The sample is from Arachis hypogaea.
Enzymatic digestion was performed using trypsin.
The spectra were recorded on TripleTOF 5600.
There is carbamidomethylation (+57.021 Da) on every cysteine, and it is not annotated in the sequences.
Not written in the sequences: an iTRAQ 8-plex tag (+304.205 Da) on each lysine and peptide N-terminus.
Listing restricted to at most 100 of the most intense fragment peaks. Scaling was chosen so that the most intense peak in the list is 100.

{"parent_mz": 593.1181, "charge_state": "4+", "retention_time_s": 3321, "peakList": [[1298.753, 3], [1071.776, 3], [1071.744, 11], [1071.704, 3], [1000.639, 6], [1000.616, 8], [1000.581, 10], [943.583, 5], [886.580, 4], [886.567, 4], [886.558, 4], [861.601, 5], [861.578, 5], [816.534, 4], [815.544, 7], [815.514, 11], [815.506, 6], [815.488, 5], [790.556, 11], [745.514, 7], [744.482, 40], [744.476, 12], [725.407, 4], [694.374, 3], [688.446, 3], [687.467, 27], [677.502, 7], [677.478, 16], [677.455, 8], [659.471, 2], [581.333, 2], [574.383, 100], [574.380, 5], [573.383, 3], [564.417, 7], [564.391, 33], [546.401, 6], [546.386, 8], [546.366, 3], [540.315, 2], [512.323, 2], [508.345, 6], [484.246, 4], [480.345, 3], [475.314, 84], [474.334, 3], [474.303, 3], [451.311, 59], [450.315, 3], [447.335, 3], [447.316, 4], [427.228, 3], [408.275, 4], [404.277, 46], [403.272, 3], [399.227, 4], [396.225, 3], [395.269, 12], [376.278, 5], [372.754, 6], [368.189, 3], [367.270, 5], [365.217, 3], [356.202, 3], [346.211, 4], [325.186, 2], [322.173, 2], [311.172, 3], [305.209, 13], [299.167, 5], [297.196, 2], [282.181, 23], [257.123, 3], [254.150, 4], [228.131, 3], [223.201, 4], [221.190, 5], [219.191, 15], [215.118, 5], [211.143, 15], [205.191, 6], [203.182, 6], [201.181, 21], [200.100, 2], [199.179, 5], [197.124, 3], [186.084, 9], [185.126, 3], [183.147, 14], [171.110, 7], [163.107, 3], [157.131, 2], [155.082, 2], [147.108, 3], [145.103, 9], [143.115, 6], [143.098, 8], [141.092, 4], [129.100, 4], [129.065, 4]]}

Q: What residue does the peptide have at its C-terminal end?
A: Lysine, i.e. K.

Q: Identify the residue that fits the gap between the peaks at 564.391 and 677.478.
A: It works out to 113.087, which fits leucine or isoleucine (L/I) (residue mass 113.084).

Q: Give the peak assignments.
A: y1 (451.311) | y2 (564.391) | y3 (677.478) | y4 (790.556) | y5 (861.601) | y7 (1071.744) | b1 (404.277) | b2 (475.314) | b3 (574.383) | b4 (687.467) | b5 (744.482) | b6 (815.544) | b7 (886.567) | b8 (943.583) | b9 (1000.616) | b12 (1298.753) | y3-H2O (659.471) | a1 (376.278) | a2 (447.316) | a3 (546.386) | internal-GA (129.065) | internal-AV-CO (143.115) | internal-LA-CO (157.131) | internal-AV (171.110) | internal-PL-CO (183.147) | internal-LA (185.126) | internal-GQ (186.084) | internal-GAA (200.100) | internal-PL (211.143) | internal-GGI (228.131) | internal-GAAG (257.123) | internal-PLA (282.181) | internal-IGQ (299.167) | internal-PLAL (395.269) | internal-IGQP (396.225) | internal-PLALL (508.345) | cleaved tag (305.209) | b6 13C (816.534)

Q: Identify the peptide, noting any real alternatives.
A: VAVLGAAGGIGQPLALLIK
Reliability: confident

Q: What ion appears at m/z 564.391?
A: mz=564.391; ion=y2; description=the last 2 residues (IK), charge 1+

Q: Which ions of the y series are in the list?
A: y1, y2, y3, y4, y5 and y7.